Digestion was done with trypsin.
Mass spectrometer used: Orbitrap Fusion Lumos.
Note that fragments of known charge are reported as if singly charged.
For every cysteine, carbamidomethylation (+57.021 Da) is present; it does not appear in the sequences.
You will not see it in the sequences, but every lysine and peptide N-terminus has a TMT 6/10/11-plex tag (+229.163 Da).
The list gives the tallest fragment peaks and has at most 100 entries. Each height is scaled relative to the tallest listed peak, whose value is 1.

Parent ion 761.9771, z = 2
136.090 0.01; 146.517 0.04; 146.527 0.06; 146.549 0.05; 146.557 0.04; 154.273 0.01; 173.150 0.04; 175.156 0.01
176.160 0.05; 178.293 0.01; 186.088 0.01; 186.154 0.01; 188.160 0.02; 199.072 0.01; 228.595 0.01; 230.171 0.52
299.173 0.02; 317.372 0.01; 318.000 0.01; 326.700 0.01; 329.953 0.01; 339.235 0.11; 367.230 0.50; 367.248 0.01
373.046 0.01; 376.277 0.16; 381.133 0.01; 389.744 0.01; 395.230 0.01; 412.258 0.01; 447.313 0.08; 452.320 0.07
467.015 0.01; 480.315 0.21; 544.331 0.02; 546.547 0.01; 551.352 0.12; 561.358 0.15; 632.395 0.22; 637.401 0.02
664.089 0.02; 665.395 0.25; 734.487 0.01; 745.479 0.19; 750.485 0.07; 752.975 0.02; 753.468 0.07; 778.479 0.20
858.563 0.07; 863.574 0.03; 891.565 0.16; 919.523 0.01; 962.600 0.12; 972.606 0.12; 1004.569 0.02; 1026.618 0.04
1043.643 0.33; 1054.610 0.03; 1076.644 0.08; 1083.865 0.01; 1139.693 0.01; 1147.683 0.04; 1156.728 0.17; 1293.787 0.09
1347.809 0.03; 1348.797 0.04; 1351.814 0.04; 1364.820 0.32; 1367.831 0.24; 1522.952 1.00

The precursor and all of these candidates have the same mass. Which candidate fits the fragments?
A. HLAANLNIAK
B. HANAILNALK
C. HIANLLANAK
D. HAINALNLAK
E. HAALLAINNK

Candidate C. Totals of matched b and y ions: 10 for A, 4 for B, 19 for C, 10 for D and 4 for E.

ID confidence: very strong
Marked peaks:
int AN	186.088
intact tag	230.171
int IAN	299.173
a(1)	339.235
b(1)	367.230
y(1)	376.277
b(5)++	389.744
int IANL	412.258
y(2)	447.313
a(2)	452.320
b(2)	480.315
y(3)-NH3	544.331
b(3)	551.352
y(3)	561.358
y(4)	632.395
a(4)	637.401
b(4)	665.395
y(5)	745.479
a(5)	750.485
p-H2O++	752.975
p-NH3++	753.468
b(5)	778.479
y(6)	858.563
a(6)	863.574
b(6)	891.565
b(7)	962.600
y(7)	972.606
y(8)-NH3	1026.618
y(8)	1043.643
b(8)	1076.644
y(9)-NH3	1139.693
b(9)	1147.683
y(9)	1156.728
p	1522.952